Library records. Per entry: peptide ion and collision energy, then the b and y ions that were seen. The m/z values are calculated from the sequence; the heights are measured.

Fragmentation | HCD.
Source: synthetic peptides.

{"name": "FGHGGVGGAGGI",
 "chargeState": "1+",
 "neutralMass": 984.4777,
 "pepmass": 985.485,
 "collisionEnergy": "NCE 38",
 "peaks": [[132.102, 755, "y1"], [189.123, 991, "y2"], [205.097, 247, "b2"], [246.145, 1584, "y3"], [317.182, 681, "y4"], [342.156, 8433, "b3"], [374.203, 450, "y5"], [399.178, 3525, "b4"], [431.225, 984, "y6"], [456.199, 10000, "b5"], [555.267, 3191, "b6"], [587.315, 260, "y8"], [612.289, 1088, "b7"], [644.336, 444, "y9"], [669.310, 1459, "b8"], [740.347, 729, "b9"], [781.395, 972, "y10"], [797.369, 301, "b10"], [838.417, 357, "y11"], [854.390, 305, "b11"]]}

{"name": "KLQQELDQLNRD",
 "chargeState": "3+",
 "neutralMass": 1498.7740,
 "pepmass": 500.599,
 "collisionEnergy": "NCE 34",
 "peaks": [[134.045, 574, "y1"], [242.186, 1545, "b2"], [259.140, 260, "y4++"], [290.146, 1091, "y2"], [323.169, 561, "y5++"], [370.245, 2805, "b3"], [404.189, 10000, "y3"], [498.303, 2118, "b4"], [517.273, 9409, "y4"], [627.346, 7354, "b5"], [645.331, 6177, "y5"], [740.430, 1497, "b6"], [760.358, 6558, "y6"], [855.457, 2267, "b7"], [873.442, 800, "y7"], [983.516, 722, "b8"]]}

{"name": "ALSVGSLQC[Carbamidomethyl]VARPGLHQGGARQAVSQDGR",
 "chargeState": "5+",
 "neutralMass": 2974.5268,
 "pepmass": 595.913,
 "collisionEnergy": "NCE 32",
 "peaks": [[175.119, 732, "y1"], [185.128, 3333, "b2"], [232.140, 4045, "y2"], [272.160, 1541, "b3"], [331.167, 288, "y6++"], [430.715, 215, "y8++"], [475.226, 181, "y4"], [489.578, 963, "y14+++"], [562.258, 325, "y5"], [572.794, 208, "y11++"], [578.631, 367, "y17+++"], [592.318, 218, "b17+++"], [601.305, 1437, "y12++"], [630.665, 865, "y18+++"], [654.344, 2391, "y19+++"], [661.326, 563, "y6"], [665.335, 1678, "y13++"], [687.367, 2561, "y20+++"], [698.872, 731, "b14++"], [732.363, 275, "y7"], [733.864, 447, "y14++"], [740.710, 7275, "y21+++"], [783.396, 5625, "y22+++"], [821.091, 1868, "y23+++"], [850.102, 1237, "y24+++"], [860.422, 520, "y8"], [867.443, 1084, "y17++"], [869.109, 10000, "y25+++"]]}

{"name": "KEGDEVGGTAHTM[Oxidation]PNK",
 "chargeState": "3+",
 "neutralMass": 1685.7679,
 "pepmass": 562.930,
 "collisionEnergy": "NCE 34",
 "peaks": [[147.113, 4377, "y1"], [258.145, 1830, "b2"], [358.208, 10000, "y3"], [372.179, 6268, "y6++"], [407.697, 2069, "y7++"], [430.193, 4272, "b4"], [515.243, 3256, "y10++"], [559.236, 5836, "b5"], [564.777, 2389, "y11++"], [606.292, 5375, "y5"], [665.291, 4070, "b13++"], [715.322, 9580, "y14++"], [715.326, 9580, "b7"], [743.350, 5611, "y6"], [770.838, 5229, "b15++"], [779.844, 8642, "y15++"], [814.388, 3380, "y7"], [873.395, 2703, "b9"], [944.432, 4602, "b10"], [1029.478, 4696, "y10"]]}

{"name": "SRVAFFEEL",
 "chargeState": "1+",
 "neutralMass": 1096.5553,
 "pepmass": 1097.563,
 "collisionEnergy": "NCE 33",
 "peaks": [[244.140, 5352, "b2"], [343.209, 1925, "b3"], [561.314, 3091, "b5"], [708.383, 2256, "b6"], [837.425, 9824, "b7"], [966.468, 10000, "b8"]]}

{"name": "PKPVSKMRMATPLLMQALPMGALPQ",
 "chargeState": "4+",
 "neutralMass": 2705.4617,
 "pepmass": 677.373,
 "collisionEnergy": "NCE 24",
 "peaks": [[147.076, 1896, "y1"], [226.155, 820, "b2"], [244.129, 10000, "y2"], [357.213, 269, "y3"], [442.246, 587, "b12+++"], [479.940, 166, "b13+++"], [517.635, 463, "b14+++"], [561.315, 685, "b15+++"], [604.002, 4314, "b16+++"], [614.339, 141, "b11++"], [627.681, 5479, "b17+++"], [665.375, 1750, "b18+++"], [697.726, 222, "b19+++"], [713.365, 6562, "y7"], [719.407, 954, "b13++"], [760.413, 1013, "b21+++"], [775.949, 3066, "b14++"], [784.093, 1680, "b22+++"], [821.787, 458, "b23+++"], [826.449, 565, "y8"], [841.469, 1558, "b15++"], [905.499, 1014, "b16++"], [941.017, 4937, "b17++"], [997.559, 4417, "b18++"], [1175.635, 1539, "b22++"]]}